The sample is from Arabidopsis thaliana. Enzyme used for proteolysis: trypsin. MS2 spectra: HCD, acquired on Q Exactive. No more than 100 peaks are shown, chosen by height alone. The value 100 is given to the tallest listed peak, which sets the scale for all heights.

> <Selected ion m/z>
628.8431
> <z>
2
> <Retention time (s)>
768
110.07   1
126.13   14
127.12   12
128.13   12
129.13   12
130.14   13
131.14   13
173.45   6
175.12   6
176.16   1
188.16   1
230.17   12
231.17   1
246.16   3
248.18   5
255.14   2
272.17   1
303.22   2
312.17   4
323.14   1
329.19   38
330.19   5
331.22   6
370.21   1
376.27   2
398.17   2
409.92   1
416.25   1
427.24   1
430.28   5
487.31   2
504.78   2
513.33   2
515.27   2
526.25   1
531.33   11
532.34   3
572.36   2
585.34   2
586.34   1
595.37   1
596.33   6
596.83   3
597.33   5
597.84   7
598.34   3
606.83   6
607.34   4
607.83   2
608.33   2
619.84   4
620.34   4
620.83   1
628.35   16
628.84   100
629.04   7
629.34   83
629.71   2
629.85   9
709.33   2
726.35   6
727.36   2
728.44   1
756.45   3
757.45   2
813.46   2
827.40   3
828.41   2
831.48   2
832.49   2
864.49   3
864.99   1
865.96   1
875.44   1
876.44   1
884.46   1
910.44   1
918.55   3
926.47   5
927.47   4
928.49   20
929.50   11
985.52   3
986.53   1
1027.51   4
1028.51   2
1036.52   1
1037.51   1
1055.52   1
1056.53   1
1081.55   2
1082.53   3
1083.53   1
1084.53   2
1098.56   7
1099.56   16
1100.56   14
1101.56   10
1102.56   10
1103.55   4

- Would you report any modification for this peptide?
  Yes, specifically a TMT 6/10/11-plex tag on the N-terminus.

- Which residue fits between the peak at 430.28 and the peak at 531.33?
  Peak-to-peak difference 101.05; matches threonine (T), residue mass 101.05.

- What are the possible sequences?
  [TMT6plex]-TVTPQGDGPR (almost certain)

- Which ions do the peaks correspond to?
  * 175.12 = y1
* 272.17 = y2
* 329.19 = y3
* 726.35 = y7
* 827.40 = y8
* 926.47 = y9
* 331.22 = b1
* 430.28 = b2
* 531.33 = b3
* 756.45 = b5
* 813.46 = b6
* 928.49 = b7
* 985.52 = b8
* 255.14 = y2-NH3
* 312.17 = y3-NH3
* 709.33 = y7-NH3
* 513.33 = b3-H2O
* 303.22 = a1
* 619.84 = p-H2O++
* 620.34 = p-NH3++
* 628.84 = p++
* 398.17 = internal PQGD
* 230.17 = cleaved tag
* 126.13 = reporter ion
* 127.12 = reporter ion
* 128.13 = reporter ion
* 129.13 = reporter ion
* 130.14 = reporter ion
* 131.14 = reporter ion
* 231.17 = cleaved tag M+1
* 330.19 = y3 M+1
* 532.34 = b3 M+1
* 629.34 = p++ M+1
* 629.85 = p++ M+2
* 727.36 = y7 M+1
* 757.45 = b5 M+1
* 828.41 = y8 M+1
* 927.47 = y9 M+1
* 929.50 = b7 M+1
* 986.53 = b8 M+1

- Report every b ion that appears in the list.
  b1, b2, b3, b5, b6, b7 and b8.

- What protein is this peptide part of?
  E3 ubiquitin-protein ligase PRT6 (PRT6, F4KCC2), residues 1502 to 1511; the same sequence is also encoded elsewhere (other genes: 3).